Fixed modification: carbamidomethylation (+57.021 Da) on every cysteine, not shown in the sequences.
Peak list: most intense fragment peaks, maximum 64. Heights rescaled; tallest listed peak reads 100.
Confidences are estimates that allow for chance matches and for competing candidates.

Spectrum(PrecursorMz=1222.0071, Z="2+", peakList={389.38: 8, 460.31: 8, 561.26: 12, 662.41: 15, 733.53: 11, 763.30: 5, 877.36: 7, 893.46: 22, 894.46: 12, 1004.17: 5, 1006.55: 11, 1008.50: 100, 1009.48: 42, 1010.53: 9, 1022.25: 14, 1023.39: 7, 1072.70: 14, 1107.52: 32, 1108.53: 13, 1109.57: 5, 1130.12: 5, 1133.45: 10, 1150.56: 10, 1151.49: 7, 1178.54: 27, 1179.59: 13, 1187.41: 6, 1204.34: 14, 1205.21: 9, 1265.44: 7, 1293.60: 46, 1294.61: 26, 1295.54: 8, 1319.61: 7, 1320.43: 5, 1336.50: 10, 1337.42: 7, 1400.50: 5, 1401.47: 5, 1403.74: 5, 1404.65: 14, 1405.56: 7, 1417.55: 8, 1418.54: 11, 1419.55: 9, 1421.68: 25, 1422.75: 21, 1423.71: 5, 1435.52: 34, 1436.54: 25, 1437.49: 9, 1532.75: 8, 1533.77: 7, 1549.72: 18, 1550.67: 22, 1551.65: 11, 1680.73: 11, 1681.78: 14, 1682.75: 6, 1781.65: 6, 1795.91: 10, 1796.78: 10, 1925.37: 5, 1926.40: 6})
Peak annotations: 389.38 = y(3)+ +LEK, 460.31 = y(4)+ +A, 561.26 = y(5)+ +T, 662.41 = y(6)+ +T, 733.53 = y(7)+ +A, 893.46 = y(8)+ +C, 1008.50 = y(9)+ +D, 1107.52 = y(10)+ +V, 1178.54 = y(11)+ +A, 1293.60 = y(12)+ +D, 1421.68 = y(13)+ +Q, 1549.72 = y(14)+ +Q, 1680.73 = y(15)+ +M, 1795.91 = y(16)+ +D, 1006.55 = y(18)++ +SE, 763.30 = b(7)+, 1022.25 = b(9)+ +MQ, 1150.56 = b(10)+ +Q, 1265.44 = b(11)+ +D, 1336.50 = b(12)+ +A, 1435.52 = b(13)+ +V, 1550.67 = b(14)+ +D, 1781.65 = b(16)+ +CA, 1403.74 = y(13)-H2O+, 1404.65 = y(13)-NH3+, 877.36 = b(8)-NH3+, 1133.45 = b(10)-NH3+, 1417.55 = b(13)-H2O+, 1418.54 = b(13)-NH3+, 894.46 = y(8)+ isotope, 1009.48 = y(9)+ isotope, 1023.39 = b(9)+ isotope, 1108.53 = y(10)+ isotope, 1151.49 = b(10)+ isotope, 1179.59 = y(11)+ isotope, 1294.61 = y(12)+ isotope, 1337.42 = b(12)+ isotope, 1405.56 = y(13)-NH3+ isotope, 1419.55 = b(13)-NH3+ isotope, 1422.75 = y(13)+ isotope, 1436.54 = b(13)+ isotope, 1551.65 = b(14)+ isotope, 1681.78 = y(15)+ isotope, 1796.78 = y(16)+ isotope
Putative peptide: NADMSEDMQQDAVDCATTALEK (99%)
PTMs: only the fixed ones; Calculated monoisotopic mass: 2441.9985 Da; Precursor mass error: +0.5 ppm; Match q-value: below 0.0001; Precursor neutral mass: 2442.000 Da; Order not fixed by the main ion series: N1-M4, S5-E6, L20-K22

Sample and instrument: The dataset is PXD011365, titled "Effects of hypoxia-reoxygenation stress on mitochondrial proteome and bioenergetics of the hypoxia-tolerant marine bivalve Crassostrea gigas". The sample is from Magallana gigas. Sample conditions: material: gill mitochondria; extract: phosphoprotein-enriched mitochondrial proteins. enzyme=trypsin. The fragment scans are low resolution (about ±0.5 m/z).